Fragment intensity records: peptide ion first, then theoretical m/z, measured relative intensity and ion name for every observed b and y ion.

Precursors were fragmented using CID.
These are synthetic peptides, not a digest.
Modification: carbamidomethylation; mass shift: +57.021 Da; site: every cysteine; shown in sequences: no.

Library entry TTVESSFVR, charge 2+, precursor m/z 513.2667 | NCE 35
175.119 | 16 y1
203.103 | 32 b2
274.187 | 6 y2
302.171 | 5 b3
412.219 | 32 y7 2+
421.256 | 12 y3
431.214 | 22 b4
462.743 | 6 y8 2+
508.288 | 13 y4
595.320 | 65 y5
605.278 | 3 b6
724.362 | 82 y6
752.346 | 2 b7
823.431 | 100 y7
851.415 | 3 b8

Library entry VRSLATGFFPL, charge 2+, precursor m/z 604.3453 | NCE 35
229.155 | 45 y2
376.223 | 22 y3
416.737 | 2 b8 2+
456.293 | 3 b4
490.272 | 5 b9 2+
527.330 | 7 b5
538.798 | 15 b10 2+
554.811 | 3 y10 2+
580.313 | 5 y5
628.378 | 6 b6
681.361 | 4 y6
752.398 | 2 y7
832.468 | 31 b8
952.514 | 2 y9
979.536 | 100 b9
1076.589 | 1 b10

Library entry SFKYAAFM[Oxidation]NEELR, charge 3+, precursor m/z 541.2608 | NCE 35
175.119 | 11 y1
235.108 | 12 b2
288.203 | 23 y2
330.669 | 5 y5 2+
334.674 | 4 b6 2+
363.203 | 12 b3
404.187 | 37 y6 2+
408.208 | 19 b7 2+
417.246 | 49 y3
477.721 | 49 y7 2+
481.726 | 40 b8 2+
513.240 | 47 y8 2+
526.266 | 18 b4
546.288 | 11 y4
597.303 | 21 b5
603.268 | 39 b10 2+
630.290 | 14 y10 2+
660.331 | 100 y5
667.790 | 7 b11 2+
668.340 | 61 b6
694.337 | 74 y11 2+
724.332 | 14 b12 2+
767.872 | 4 y12 2+
807.367 | 26 y6
815.409 | 37 b7
954.435 | 2 y7
962.444 | 5 b8

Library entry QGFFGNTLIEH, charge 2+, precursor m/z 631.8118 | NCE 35
285.119 | 13 y2
333.156 | 26 b3
398.203 | 39 y3
465.738 | 22 y8 2+
480.224 | 9 b4
511.287 | 22 y4
539.272 | 22 y9 2+
612.335 | 26 y5
726.378 | 22 y6
783.400 | 100 y7
930.468 | 57 y8
1077.536 | 13 y9
1107.547 | 9 b10

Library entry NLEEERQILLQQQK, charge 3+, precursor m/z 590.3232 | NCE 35
228.134 | 7 b2
322.690 | 2 y5 2+
357.177 | 3 b3
379.232 | 3 y6 2+
386.185 | 2 b6 2+
403.230 | 2 y3
435.774 | 2 y7 2+
450.215 | 7 b7 2+
486.219 | 1 b4
506.757 | 22 b8 2+
531.289 | 11 y4
563.299 | 26 b9 2+
577.854 | 2 y9 2+
619.841 | 11 b10 2+
642.375 | 7 y10 2+
644.373 | 25 y5
683.870 | 3 b11 2+
706.896 | 21 y11 2+
747.899 | 3 b12 2+
757.457 | 23 y6
771.363 | 100 b6
811.928 | 6 b13 2+
870.541 | 2 y7
899.422 | 5 b7
1012.506 | 5 b8
1125.590 | 2 b9
1238.674 | 1 b10

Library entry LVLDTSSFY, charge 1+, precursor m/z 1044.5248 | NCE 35
416.182 | 2 y3
441.271 | 4 b4
542.318 | 13 b5
604.261 | 4 y5
629.350 | 11 b6
716.383 | 20 b7
719.288 | 5 y6
832.372 | 18 y7
863.451 | 100 b8
931.441 | 6 y8

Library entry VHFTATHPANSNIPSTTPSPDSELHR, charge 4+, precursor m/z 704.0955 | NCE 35
237.135 | 12 b2
285.144 | 1 y7 3+
297.821 | 1 b8 3+
312.178 | 2 y2
321.172 | 1 y5 2+
384.203 | 6 b3
397.701 | 3 b7 2+
425.262 | 3 y3
426.539 | 2 b12 3+
427.212 | 24 y7 2+
442.881 | 2 y12 3+
464.234 | 1 b13 3+
470.728 | 4 y8 2+
475.232 | 7 y13 3+
481.746 | 4 b9 2+
496.585 | 4 b14 3+
519.254 | 44 y9 2+
538.767 | 5 b10 2+
554.305 | 4 y4
556.288 | 2 b5
559.278 | 2 b16 3+
569.778 | 9 y10 2+
579.952 | 2 y16 3+
582.283 | 3 b11 2+
592.960 | 2 b17 3+
617.966 | 2 y17 3+
620.302 | 4 y11 2+
625.311 | 3 b18 3+
639.305 | 29 b12 2+
641.337 | 8 y5
654.322 | 2 b19 3+
657.336 | 2 b6
663.818 | 4 y12 2+
673.996 | 17 y19 3+
686.673 | 45 b20 3+
695.847 | 100 b13 2+
712.344 | 14 y13 2+
744.373 | 2 b14 2+
753.365 | 3 y21 3+
754.026 | 1 b22 3+
756.363 | 3 y6
768.886 | 4 y14 2+
777.044 | 2 y22 3+
787.889 | 6 b15 2+
794.394 | 7 b7
810.726 | 9 y23 3+
825.908 | 1 y15 2+
838.413 | 9 b16 2+
853.416 | 34 y7
859.749 | 83 y24 3+
869.424 | 2 y16 2+
880.421 | 32 b25 3+
888.937 | 32 b17 2+
905.435 | 2 y25 3+
926.445 | 5 y17 2+
940.448 | 7 y8
962.484 | 2 b9
980.979 | 5 b19 2+
1010.490 | 4 y19 2+
1037.501 | 73 y9
1087.019 | 2 b21 2+
1138.549 | 4 y10
1390.686 | 9 b13
1423.681 | 2 y13

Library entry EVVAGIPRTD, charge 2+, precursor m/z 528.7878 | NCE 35
229.118 | 8 b2
328.187 | 47 b3
329.680 | 2 y6 2+
365.198 | 5 y7 2+
391.194 | 2 y3
399.224 | 8 b4
411.745 | 2 b8 2+
414.732 | 10 y8 2+
456.245 | 5 b5
462.269 | 18 b9 2+
464.267 | 5 y9 2+
488.246 | 100 y4
569.329 | 25 b6
601.330 | 10 y5
658.352 | 36 y6
666.382 | 1 b7
729.389 | 23 y7
828.457 | 19 y8
923.531 | 1 b9

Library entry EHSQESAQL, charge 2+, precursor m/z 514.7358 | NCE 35
260.160 | 14 y2
267.109 | 2 b2
331.198 | 5 y3
385.159 | 27 b7 2+
418.230 | 9 y4
449.188 | 100 b8 2+
450.215 | 29 y8 2+
482.199 | 5 b4
547.272 | 2 y5
611.242 | 16 b5
698.274 | 13 b6
762.363 | 2 y7
769.311 | 29 b7
897.370 | 25 b8

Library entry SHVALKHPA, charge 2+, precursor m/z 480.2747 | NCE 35
187.108 | 66 y2
225.098 | 85 b2
324.167 | 100 y3
387.224 | 11 b7 2+
395.204 | 28 b4
435.751 | 28 b8 2+
436.759 | 11 y8 2+
452.262 | 15 y4
508.288 | 24 b5
565.346 | 14 y5
636.383 | 82 y6
735.451 | 71 y7
773.442 | 15 b7

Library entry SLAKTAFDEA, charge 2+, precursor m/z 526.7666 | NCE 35
201.123 | 26 b2
219.098 | 4 y2
272.160 | 5 b3
334.124 | 9 y3
360.208 | 1 b7 2+
400.255 | 5 b4
417.721 | 7 b8 2+
426.709 | 4 y8 2+
481.193 | 21 y4
482.243 | 100 b9 2+
483.251 | 4 y9 2+
501.303 | 8 b5
552.230 | 3 y5
572.340 | 19 b6
653.278 | 9 y6
719.409 | 25 b7
781.373 | 8 y7
834.436 | 29 b8
852.410 | 55 y8
963.478 | 6 b9

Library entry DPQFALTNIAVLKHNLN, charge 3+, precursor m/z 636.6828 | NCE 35
213.087 | 2 b2
341.146 | 6 b3
369.716 | 2 y6 2+
419.251 | 3 y7 2+
454.769 | 1 y8 2+
488.214 | 15 b4
497.247 | 3 y4
559.251 | 10 b5
568.333 | 8 y10 2+
618.857 | 17 y11 2+
625.342 | 22 y5
672.335 | 5 b6
675.399 | 20 y12 2+
706.401 | 1 b13 2+
710.917 | 45 y13 2+
738.426 | 5 y6
773.383 | 4 b7
774.930 | 2 b14 2+
784.451 | 100 y14 2+
831.952 | 5 b15 2+
837.494 | 4 y7
848.481 | 28 y15 2+
887.426 | 5 b8
888.494 | 4 b16 2+
908.531 | 4 y8
1000.510 | 1 b9
1071.547 | 2 b10

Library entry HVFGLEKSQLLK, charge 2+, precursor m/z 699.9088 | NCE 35
237.135 | 20 b2
260.197 | 3 y2
373.281 | 3 y3
384.203 | 4 b3
423.258 | 1 y7 2+
441.224 | 2 b4
479.800 | 2 y8 2+
501.340 | 4 y4
508.311 | 3 y9 2+
513.772 | 3 b9 2+
554.309 | 12 b5
570.314 | 12 b10 2+
581.845 | 13 y10 2+
588.372 | 11 y5
626.856 | 24 b11 2+
631.379 | 23 y11 2+
683.351 | 20 b6
716.466 | 9 y6
811.446 | 9 b7
845.509 | 9 y7
898.478 | 2 b8
958.593 | 5 y8
1015.615 | 23 y9
1026.537 | 4 b9
1139.621 | 8 b10
1162.683 | 100 y10
1252.705 | 9 b11
1261.751 | 6 y11